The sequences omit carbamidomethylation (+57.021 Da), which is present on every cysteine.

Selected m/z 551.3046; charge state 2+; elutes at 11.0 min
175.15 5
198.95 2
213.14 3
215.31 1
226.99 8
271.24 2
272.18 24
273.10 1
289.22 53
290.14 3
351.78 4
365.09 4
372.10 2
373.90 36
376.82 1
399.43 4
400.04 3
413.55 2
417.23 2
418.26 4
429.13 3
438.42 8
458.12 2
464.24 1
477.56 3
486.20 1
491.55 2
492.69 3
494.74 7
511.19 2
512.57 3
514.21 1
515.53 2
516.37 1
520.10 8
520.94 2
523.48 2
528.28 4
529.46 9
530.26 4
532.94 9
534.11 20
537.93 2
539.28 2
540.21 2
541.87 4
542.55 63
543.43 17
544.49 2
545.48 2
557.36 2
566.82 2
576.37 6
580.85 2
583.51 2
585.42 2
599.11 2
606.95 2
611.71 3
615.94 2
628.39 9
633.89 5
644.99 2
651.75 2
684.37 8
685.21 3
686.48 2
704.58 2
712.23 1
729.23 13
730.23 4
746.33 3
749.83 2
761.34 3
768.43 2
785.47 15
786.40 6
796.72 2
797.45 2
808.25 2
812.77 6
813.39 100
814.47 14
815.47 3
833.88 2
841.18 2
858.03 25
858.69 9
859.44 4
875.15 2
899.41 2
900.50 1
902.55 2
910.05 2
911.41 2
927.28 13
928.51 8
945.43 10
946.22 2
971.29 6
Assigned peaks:
- 175.15: y1 +R
- 289.22: y2 +N
- 418.26: y3 +E
- 746.33: y6 +TAR
- 373.90: y6^2+
- 226.99: b2 +LL
- 528.28: b5 +ETA
- 684.37: b6 +R
- 813.39: b7 +E
- 927.28: b8 +N
- 272.18: y2-17
- 628.39: y5-17
- 729.23: y6-17
- 785.47: a7
- 542.55: p-18^2+
- 685.21: b6 isotope
- 730.23: y6-17 isotope
- 814.47: b7 isotope
Assignment: LLETARENR (0.99)
Mods: none; Formula: C45H80N16O16; Calculated monoisotopic mass: 1100.5938 Da; Backbone bonds with an ion: 6 of 8; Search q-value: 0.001; Protein: Proline--tRNA ligase (proS, A0A2T5I971); Protein positions: 387-395; Measured neutral mass: 1100.595 Da; Order taken from the database: T4-A5

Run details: The sample is from Trichococcus patagoniensis. Recorded for this sample: strain: DSM 18806T; material: cells; treatment: growth at 30 °C; extract: French press lysate, in-gel tryptic digest; fraction: gel slice b. Proteins were cut into peptides with trypsin. Measured on LTQ Orbitrap (CID). Fragment masses are of low resolution, good to about 0.5 m/z.